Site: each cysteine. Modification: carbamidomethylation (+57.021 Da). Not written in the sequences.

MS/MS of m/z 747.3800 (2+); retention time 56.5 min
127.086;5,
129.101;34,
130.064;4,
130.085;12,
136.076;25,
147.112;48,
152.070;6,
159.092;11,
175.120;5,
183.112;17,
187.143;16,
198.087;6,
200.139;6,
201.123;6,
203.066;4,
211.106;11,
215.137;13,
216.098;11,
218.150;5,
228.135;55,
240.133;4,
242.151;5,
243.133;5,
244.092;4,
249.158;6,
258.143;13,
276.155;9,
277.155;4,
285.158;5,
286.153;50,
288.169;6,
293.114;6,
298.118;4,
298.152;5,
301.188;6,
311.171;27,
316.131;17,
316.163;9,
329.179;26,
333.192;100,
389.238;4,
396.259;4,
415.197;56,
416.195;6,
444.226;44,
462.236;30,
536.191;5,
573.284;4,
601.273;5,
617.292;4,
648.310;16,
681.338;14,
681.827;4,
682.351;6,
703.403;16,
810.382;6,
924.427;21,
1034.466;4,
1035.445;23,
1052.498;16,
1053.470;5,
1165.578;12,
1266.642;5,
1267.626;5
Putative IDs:
#1 LNTLQNEYEIEK, probability 0.90
Mods: none; Formula: C65H104N16O24; Monoisotopic mass: 1492.7409 Da; Precursor error: +3.0 ppm; Share of listed intensity explained: 41%; Backbone bonds with an ion: 9 of 11; Protein: Spindle assembly checkpoint component MAD1 (MAD1, P40957); Protein positions: 71-82; Observed mass: 1492.745 Da; Residues whose order the peaks leave open: L1-N2, Y8-E9
Peak labels: y1 at 147.112, y2 at 276.155, y3 at 389.238, y5 at 681.338, y6 at 810.382, y7 at 924.427, y8 at 1052.498, y9 at 1165.578, y10 at 1266.642, b2 at 228.135, b3 at 329.179, y1-H2O at 129.101, y1-NH3 at 130.085, y2-H2O at 258.143, y8-H2O at 1034.466, y8-NH3 at 1035.445, y11-H2O^2 at 681.827, b2-NH3 at 211.106, b3-H2O at 311.171, a2 at 200.139, a3 at 301.188, Y immonium at 136.076

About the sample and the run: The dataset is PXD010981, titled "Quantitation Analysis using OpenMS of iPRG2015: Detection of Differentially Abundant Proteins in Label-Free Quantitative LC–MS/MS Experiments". The sample under study is from Saccharomyces cerevisiae. Sample details: strain: S288c (ATCC 204508); material: tryptic digest of whole cells with spiked-in protein digests; spike-in mixture: sample 1. For digestion, trypsin was used. Instrument used: Q Exactive. Fragmentation used: HCD.